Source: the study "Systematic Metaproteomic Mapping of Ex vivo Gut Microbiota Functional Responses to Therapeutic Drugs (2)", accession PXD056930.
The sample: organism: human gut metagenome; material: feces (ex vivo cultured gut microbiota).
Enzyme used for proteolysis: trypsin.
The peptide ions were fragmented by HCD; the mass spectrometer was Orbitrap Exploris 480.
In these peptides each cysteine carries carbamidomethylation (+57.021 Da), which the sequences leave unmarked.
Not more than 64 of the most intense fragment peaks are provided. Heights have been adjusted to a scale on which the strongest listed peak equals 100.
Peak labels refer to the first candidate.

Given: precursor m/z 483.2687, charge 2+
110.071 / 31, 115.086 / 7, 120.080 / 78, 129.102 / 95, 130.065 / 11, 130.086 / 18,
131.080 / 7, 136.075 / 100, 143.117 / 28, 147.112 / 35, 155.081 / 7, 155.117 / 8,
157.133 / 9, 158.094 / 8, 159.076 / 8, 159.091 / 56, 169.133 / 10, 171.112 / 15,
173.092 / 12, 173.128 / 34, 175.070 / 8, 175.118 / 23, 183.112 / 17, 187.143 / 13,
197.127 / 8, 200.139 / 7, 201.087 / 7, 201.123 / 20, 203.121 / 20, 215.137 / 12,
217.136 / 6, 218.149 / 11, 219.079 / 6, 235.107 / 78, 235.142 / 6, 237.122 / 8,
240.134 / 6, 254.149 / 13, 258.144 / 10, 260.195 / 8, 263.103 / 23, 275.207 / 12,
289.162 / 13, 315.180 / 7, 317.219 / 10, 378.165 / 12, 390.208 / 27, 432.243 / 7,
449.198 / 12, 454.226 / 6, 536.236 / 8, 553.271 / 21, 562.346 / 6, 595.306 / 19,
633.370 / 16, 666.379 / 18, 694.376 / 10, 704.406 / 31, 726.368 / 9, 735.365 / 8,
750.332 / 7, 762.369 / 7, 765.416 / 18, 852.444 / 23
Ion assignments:
y1-H2O: 129.102
y1-NH3: 130.086
immonium Y: 136.075
y1: 147.112
a2: 173.128
b2-H2O: 183.112
y2-H2O: 200.139
b2: 201.123
y2: 218.149
internal SAV-H2O: 240.134
b3-H2O: 254.149
internal SAV: 258.144
y3: 317.219
internal VYD: 378.165
y4: 432.243
internal AVYD: 449.198
y5: 595.306
y6: 694.376
y7: 765.416
y8: 852.444
Best hit: LSAVYDVAK
Est. probability: 99%
Modified residues: none | Calculated mass: 964.5229 Da | Precursor mass error: -0.1 ppm | Intensity explained: 40% | Bond coverage: 8 of 8